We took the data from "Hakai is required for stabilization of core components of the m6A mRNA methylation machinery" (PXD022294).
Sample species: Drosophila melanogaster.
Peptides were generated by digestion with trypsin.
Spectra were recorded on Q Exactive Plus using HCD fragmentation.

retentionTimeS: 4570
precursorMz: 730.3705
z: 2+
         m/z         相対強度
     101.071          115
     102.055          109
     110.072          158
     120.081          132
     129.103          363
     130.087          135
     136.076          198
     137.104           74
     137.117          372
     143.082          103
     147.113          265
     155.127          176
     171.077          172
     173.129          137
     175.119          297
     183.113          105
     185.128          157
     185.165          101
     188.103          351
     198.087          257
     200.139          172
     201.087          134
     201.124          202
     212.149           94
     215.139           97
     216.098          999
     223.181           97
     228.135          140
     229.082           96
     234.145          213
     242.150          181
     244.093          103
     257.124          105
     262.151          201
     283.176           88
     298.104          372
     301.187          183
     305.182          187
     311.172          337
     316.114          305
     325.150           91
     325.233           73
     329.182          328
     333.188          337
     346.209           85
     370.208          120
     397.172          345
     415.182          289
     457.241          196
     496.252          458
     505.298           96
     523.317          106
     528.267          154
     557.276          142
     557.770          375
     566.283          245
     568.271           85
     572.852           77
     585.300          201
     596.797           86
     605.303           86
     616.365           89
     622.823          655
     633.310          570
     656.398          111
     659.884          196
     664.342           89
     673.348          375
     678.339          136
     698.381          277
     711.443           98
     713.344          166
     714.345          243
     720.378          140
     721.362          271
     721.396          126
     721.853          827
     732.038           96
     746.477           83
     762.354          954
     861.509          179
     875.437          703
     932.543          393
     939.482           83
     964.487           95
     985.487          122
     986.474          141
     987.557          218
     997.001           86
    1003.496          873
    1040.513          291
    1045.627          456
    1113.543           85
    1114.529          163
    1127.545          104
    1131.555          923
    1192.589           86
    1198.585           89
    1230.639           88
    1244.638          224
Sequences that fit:
1) NTLQQIEHYASR | almost certain, 99%
Mods: none
Chemical formula: C62H98N20O21
Monoisotopic mass: 1458.7215 Da
Error: +3.4 ppm
Intensity explained: 59%
Bonds covered: 11 of 11
Protein: U4/U6 small nuclear ribonucleoprotein Prp31 (Prp31, Q9VUM1)
Residues: 70-81
Taxon: Drosophila melanogaster
Neutral mass: 1458.726 Da
Stretches of unproven order: none
Annotated peaks:
ion	m/z
b2	216.098
y6	762.354
y9	1131.555
y8	1003.496
parent-17^2+	721.853
y7	875.437
y10^2+	622.823
y5	633.310
y4	496.252
y9-17^2+	557.770
y11^2+	673.348
a2	188.103
y3	333.188
b3-18	311.172
b3	329.182
y1	175.119
b6	698.381
parent-18^2+	721.362
b2-18	198.087
y9^2+	566.283
y10	1244.638
y2	262.151
b5	585.300
Y immonium	136.076
b4	457.241
a3	301.187
int(LQ)	242.150
y9-17	1114.529
H immonium	110.072
y9-18^2+	557.276
y8-17	986.474
y8-18	985.487
int(LQQ)	370.208
Q immonium	101.071
E immonium	102.055
int(QQ)	257.124
b9	1127.545
int(TL)	215.139
b8	964.487
b10	1198.585
y11-18^2+	664.342
b5-17	568.271
y9-18	1113.543